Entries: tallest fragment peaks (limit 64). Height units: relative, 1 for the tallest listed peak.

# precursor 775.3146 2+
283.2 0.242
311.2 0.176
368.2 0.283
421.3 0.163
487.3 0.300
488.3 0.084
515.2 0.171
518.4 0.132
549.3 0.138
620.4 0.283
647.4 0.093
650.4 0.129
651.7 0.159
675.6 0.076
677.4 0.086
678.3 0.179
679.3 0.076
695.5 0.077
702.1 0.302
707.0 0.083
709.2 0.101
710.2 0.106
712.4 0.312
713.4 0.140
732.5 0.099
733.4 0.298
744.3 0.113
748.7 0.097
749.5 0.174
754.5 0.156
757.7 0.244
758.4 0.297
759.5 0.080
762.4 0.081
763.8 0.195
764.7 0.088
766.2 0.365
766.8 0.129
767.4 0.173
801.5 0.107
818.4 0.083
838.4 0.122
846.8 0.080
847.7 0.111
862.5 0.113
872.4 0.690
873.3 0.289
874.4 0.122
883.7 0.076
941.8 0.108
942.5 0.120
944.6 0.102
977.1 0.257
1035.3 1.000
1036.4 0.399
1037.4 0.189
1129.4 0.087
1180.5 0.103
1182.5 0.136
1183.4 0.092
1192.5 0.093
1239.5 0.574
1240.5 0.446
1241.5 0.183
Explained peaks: 421.3 is y4; 549.3 is y5 +Q; 712.4 is y6 +Y; 872.4 is y7 +C[Carbamidomethyl]; 1035.3 is y8 +Y; 518.4 is y8²⁺; 1182.5 is y9 +F; 1239.5 is y10 +G; 620.4 is y10²⁺; 702.1 is y11²⁺ +Y; 311.2 is b2 +FY; 368.2 is b3 +G; 515.2 is b4 +F; 678.3 is b5 +Y; 838.4 is b6 +C[Carbamidomethyl]; 1129.4 is b8 +YQ; 695.5 is y6-NH3; 283.2 is a2; 487.3 is a4; 650.4 is a5; 766.2 is parent-H2O²⁺; 679.3 is b5 isotope; 713.4 is y6 isotope; 873.3 is y7 isotope; 1036.4 is y8 isotope; 1183.4 is y9 isotope; 1240.5 is y10 isotope
Likeliest peptide: FYGFYC[Carbamidomethyl]YQC[Carbamidomethyl]GGK
ID confidence: very strong
Next best: -
PTMs: carbamidomethylation on C6 and carbamidomethylation on C9; Elemental formula: C72H92N16O19S2; Precursor error: -1.3 ppm; Intensity explained: 60%; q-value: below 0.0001; Precursor neutral mass: 1548.615 Da

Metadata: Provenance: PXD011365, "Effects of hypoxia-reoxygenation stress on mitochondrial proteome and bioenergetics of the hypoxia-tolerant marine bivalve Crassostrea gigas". Sampled organism(s): Magallana gigas. The enzyme used for digestion was trypsin. Fragment m/z values are accurate only to about 0.5.